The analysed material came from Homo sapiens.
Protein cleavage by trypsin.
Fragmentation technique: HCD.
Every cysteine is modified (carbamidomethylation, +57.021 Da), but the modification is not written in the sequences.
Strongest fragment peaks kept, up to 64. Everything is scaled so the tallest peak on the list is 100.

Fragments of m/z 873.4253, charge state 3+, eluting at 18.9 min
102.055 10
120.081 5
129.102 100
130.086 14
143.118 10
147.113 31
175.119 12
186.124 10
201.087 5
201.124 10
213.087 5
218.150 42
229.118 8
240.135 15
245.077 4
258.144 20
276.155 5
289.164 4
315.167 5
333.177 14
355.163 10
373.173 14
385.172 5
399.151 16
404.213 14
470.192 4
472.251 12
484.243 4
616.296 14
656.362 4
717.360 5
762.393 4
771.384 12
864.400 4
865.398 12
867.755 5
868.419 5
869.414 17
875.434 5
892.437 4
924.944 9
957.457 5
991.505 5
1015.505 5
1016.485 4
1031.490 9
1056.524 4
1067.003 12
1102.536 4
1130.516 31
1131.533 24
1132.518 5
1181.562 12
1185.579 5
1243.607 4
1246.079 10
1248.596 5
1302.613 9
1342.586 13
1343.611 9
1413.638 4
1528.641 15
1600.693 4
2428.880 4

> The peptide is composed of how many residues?
Peptide length = 23 residues.

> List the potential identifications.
{"KEDIAVN[Deamidated]GEVEGKEEVEQETKEK": "secure"}

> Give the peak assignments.
102.055 [imm. E], 129.102 [y1-18], 130.086 [y1-17], 147.113 [y1], 240.135 [b2-18], 258.144 [b2], 276.155 [y2], 315.167 [internal EGK], 355.163 [b3-18], 373.173 [b3], 616.296 [y10-17^2+], 656.362 [b6], 717.360 [y12^2+], 762.393 [y6], 771.384 [b7], 867.755 [prec-17^3+], 957.457 [b9], 1031.490 [y18^2+], 1056.524 [b10], 1067.003 [y19^2+], 1102.536 [y9-17], 1185.579 [b11], 1248.596 [y10]

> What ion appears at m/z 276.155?
m/z 276.155: y2, the last 2 residues (EK), charge 1+.

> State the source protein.
Neurofilament medium polypeptide (NEFM, P07197), residues 797 to 819.